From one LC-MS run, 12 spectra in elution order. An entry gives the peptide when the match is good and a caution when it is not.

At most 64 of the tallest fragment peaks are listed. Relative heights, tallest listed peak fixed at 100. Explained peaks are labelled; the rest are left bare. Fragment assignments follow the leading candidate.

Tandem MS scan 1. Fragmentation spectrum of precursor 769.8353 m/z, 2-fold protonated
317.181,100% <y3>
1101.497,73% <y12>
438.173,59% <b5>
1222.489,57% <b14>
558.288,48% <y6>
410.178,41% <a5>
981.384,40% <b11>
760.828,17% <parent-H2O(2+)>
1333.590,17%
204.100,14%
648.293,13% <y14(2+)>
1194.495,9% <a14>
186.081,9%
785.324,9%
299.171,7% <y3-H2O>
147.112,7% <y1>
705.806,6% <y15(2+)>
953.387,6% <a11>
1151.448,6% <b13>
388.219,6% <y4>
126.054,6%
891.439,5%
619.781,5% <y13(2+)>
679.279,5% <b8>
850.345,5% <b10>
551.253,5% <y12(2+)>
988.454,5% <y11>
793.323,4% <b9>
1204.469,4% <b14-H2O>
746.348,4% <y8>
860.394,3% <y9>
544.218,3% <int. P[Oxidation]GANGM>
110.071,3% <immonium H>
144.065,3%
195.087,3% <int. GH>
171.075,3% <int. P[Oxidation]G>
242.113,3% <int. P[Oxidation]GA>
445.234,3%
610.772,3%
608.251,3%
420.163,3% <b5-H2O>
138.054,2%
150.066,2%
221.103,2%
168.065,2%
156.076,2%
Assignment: GADGHP[Oxidation]GANGMP[Oxidation]GAP[Oxidation]GK
Conf.: 0.75

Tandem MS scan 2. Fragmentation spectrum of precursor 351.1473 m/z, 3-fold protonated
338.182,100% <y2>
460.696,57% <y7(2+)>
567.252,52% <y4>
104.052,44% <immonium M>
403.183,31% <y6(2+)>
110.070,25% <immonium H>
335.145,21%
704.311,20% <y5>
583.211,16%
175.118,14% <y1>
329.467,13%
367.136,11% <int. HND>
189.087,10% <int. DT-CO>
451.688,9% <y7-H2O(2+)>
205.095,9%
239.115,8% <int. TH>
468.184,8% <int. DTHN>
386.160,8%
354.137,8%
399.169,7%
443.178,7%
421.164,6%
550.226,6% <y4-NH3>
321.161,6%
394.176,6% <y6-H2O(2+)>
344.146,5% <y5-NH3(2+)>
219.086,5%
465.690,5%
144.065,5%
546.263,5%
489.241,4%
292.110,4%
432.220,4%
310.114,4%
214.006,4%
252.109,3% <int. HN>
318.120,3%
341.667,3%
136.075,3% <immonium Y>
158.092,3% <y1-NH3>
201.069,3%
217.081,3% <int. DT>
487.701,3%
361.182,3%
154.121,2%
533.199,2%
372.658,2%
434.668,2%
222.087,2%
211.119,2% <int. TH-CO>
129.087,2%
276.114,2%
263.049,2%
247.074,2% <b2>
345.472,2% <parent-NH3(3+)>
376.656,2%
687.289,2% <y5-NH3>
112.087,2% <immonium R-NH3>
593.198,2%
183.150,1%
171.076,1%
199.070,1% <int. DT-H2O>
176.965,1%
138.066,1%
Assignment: MDTHNDYR
Conf.: 0.99

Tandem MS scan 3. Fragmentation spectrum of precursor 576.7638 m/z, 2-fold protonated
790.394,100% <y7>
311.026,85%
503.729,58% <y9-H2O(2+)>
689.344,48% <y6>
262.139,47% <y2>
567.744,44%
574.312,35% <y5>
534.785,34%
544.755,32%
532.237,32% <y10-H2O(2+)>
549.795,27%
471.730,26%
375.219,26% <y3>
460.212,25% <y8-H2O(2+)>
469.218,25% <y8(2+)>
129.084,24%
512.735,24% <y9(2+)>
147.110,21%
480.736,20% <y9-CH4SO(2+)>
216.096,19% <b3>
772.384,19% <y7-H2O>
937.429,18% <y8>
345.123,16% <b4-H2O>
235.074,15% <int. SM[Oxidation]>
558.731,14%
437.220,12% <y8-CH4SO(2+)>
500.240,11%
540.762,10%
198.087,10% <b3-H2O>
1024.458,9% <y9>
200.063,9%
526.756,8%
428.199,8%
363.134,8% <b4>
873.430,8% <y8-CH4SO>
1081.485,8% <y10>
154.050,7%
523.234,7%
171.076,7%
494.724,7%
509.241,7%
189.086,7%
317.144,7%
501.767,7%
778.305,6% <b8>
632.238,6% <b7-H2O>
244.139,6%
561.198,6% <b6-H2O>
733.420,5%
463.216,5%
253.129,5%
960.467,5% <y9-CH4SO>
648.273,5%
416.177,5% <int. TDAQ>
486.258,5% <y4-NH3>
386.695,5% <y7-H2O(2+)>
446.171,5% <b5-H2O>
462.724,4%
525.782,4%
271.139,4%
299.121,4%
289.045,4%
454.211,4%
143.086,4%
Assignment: AGSM[Oxidation]TDAQIDK
Conf.: 0.99

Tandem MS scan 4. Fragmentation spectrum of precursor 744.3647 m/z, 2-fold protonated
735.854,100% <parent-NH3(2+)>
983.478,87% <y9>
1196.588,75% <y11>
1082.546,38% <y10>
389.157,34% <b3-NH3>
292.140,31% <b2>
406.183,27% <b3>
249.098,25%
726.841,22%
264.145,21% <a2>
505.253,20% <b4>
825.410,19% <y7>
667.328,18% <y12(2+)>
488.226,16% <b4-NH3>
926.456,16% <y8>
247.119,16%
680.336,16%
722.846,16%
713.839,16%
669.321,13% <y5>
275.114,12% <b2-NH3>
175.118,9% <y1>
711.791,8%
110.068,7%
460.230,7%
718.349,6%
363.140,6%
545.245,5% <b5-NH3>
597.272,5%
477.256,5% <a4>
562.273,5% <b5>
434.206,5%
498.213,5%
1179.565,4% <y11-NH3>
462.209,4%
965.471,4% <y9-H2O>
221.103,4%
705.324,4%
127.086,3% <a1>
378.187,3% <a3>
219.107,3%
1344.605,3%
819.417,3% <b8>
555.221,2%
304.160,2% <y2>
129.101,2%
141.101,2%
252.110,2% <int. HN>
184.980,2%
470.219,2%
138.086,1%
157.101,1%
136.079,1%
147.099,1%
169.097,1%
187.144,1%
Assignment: [Delta:H(2)C(2)]-QHNVGTGVYTTER
Conf.: 0.85

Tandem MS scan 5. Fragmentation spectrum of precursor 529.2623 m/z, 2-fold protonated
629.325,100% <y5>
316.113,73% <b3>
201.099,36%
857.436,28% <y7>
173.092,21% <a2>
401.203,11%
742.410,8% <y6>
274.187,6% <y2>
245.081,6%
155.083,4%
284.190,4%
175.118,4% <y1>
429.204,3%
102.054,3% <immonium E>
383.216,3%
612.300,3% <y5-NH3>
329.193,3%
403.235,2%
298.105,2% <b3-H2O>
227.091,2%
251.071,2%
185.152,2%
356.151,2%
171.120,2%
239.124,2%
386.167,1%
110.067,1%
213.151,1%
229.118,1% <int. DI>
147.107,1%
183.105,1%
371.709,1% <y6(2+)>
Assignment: AEDIPQ[Deamidated]EVR
Conf.: 0.95

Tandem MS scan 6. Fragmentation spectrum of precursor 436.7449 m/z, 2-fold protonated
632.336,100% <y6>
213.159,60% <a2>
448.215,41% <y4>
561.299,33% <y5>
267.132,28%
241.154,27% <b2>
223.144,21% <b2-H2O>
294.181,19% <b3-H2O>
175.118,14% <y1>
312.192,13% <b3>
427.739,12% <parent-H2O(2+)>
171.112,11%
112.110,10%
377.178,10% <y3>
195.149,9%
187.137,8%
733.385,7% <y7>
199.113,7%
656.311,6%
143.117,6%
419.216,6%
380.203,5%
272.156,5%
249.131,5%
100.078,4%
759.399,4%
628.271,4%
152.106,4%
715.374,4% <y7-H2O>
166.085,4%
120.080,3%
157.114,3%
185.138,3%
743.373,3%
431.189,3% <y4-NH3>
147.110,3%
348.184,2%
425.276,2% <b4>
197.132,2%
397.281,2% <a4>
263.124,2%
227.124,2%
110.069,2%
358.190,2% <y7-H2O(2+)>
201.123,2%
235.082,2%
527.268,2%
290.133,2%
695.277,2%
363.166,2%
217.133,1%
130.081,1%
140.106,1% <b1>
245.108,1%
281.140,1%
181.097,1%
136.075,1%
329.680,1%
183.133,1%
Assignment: [Delta:H(2)C(2)]-LTAIASDR
Conf.: 0.85

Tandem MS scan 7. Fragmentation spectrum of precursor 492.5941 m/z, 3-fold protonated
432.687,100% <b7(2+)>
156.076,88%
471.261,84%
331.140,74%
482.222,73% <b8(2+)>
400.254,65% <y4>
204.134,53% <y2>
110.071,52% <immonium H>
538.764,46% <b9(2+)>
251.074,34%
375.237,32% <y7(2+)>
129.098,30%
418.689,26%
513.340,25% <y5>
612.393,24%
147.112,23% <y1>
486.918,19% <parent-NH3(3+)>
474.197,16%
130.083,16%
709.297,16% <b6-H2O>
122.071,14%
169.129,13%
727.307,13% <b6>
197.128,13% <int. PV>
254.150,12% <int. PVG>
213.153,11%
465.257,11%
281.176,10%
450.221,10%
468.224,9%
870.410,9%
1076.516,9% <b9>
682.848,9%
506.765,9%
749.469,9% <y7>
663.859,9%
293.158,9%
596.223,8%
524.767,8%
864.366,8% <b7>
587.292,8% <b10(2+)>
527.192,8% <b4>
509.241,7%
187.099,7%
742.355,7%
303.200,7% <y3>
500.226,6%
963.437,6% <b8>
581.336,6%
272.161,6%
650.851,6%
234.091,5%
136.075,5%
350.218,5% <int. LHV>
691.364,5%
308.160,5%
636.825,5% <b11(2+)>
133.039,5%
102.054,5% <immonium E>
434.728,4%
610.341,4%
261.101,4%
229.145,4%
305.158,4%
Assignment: HT[Formyl]MESLHVIPVGK
Conf.: 0.50
Alternative assignments: [Formyl]-HTMESLHVIPVGK (prob. 0.20)

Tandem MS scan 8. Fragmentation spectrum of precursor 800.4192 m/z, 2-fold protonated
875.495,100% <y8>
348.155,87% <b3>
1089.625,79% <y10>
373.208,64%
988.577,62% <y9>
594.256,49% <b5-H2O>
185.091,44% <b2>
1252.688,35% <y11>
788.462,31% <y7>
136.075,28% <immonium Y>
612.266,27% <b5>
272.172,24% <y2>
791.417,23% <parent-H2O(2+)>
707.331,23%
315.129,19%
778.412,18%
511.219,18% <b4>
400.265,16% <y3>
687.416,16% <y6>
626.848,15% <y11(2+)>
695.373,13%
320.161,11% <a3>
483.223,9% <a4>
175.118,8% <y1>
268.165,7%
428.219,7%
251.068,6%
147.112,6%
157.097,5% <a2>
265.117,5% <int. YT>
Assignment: [Delta:H(2)C(2)]-TGYYTLSTSTVKPR
Conf.: 0.90

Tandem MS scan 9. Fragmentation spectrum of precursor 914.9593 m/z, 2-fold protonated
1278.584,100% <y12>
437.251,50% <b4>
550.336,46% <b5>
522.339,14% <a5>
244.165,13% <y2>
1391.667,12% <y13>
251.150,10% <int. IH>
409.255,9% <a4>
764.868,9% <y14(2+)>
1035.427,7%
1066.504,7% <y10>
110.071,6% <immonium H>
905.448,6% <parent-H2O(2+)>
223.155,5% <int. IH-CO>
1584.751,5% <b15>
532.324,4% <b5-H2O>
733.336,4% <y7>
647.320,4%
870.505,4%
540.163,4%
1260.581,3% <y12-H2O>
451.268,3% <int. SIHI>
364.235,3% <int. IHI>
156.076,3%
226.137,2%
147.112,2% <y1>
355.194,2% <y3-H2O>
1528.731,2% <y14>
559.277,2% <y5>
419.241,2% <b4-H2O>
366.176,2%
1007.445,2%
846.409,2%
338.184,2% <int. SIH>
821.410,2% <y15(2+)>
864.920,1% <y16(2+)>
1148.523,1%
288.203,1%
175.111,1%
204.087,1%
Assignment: VSIHIPDGYISSGEEPK picked at isotope +1
Conf.: 0.99

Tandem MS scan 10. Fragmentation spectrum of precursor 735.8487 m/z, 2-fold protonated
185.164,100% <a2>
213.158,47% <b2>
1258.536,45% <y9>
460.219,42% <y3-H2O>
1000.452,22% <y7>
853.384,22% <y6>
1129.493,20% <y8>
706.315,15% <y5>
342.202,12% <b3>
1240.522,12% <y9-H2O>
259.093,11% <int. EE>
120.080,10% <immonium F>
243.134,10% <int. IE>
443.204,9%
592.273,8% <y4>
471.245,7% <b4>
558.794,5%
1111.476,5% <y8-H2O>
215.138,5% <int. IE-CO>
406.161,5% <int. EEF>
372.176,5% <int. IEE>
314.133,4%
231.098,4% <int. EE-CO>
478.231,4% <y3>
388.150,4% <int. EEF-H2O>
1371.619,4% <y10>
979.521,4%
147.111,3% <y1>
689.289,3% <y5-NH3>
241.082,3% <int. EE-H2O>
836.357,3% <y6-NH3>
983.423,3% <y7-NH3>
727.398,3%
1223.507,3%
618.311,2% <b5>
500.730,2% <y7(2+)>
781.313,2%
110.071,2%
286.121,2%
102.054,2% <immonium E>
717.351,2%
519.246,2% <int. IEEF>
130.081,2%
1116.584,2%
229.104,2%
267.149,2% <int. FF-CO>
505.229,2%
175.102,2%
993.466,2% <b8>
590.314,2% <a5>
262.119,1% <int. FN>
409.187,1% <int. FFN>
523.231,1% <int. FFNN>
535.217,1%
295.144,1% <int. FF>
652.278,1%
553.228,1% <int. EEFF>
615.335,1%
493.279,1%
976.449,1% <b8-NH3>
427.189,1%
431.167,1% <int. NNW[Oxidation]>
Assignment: VIEEFFNNW[Oxidation]EK
Conf.: 0.75

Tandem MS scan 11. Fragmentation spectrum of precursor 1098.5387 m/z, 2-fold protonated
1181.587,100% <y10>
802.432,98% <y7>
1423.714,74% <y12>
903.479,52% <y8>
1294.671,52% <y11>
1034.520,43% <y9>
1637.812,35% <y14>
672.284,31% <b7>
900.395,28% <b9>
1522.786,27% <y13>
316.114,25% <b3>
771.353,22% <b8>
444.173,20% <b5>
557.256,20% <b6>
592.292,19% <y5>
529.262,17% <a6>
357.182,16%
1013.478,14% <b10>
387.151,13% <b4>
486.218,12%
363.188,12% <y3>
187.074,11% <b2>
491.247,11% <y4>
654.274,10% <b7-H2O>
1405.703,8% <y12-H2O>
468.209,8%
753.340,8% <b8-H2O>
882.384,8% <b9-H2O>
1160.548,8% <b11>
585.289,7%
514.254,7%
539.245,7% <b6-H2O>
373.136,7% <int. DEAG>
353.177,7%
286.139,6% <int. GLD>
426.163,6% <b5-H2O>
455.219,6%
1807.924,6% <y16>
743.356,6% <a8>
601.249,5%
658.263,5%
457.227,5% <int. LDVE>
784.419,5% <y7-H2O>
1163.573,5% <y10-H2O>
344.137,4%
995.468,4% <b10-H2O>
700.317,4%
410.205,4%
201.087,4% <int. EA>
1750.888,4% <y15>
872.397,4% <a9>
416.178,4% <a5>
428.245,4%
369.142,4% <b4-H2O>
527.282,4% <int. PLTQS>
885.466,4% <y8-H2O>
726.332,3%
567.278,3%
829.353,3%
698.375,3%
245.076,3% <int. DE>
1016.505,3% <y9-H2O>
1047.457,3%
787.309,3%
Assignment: ADEAGLDVEIFMTPLTQSEK picked at isotope +2
Conf.: 0.99

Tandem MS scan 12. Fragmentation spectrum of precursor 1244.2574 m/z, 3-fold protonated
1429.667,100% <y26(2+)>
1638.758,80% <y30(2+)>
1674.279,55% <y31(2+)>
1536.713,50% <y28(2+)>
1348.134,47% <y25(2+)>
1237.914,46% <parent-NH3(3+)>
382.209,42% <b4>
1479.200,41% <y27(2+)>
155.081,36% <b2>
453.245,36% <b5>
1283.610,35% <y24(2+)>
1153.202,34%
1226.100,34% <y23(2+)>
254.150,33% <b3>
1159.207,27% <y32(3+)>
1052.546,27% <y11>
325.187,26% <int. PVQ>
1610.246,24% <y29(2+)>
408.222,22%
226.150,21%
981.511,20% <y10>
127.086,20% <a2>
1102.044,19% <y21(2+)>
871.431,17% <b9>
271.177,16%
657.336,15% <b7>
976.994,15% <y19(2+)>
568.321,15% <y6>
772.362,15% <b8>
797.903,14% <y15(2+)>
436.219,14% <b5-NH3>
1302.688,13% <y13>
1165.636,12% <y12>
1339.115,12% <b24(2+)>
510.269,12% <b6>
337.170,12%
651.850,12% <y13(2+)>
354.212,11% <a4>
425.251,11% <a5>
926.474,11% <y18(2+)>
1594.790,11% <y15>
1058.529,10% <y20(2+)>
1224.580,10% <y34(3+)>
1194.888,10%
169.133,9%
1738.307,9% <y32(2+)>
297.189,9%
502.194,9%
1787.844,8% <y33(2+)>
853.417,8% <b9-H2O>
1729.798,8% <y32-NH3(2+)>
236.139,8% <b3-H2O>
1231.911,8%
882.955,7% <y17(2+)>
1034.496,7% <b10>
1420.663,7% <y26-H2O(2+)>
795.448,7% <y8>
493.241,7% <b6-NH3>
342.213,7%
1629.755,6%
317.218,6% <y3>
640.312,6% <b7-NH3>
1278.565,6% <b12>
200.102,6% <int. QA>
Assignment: GPVQAGFDVYEDFTSYTSGIYEHLAGEQVGGHAVK picked at isotope +2
Conf.: 0.99

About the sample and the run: Species sampled: Heligmosomoides polygyrus bakeri. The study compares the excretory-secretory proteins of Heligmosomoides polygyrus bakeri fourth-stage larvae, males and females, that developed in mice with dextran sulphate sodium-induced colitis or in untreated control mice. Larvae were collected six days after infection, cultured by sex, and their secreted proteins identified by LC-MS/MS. The sample: material: excretory-secretory products; time: L4 stage (6 days post infection). Proteins were subjected to digestion with trypsin. Recorded on LTQ Orbitrap Elite.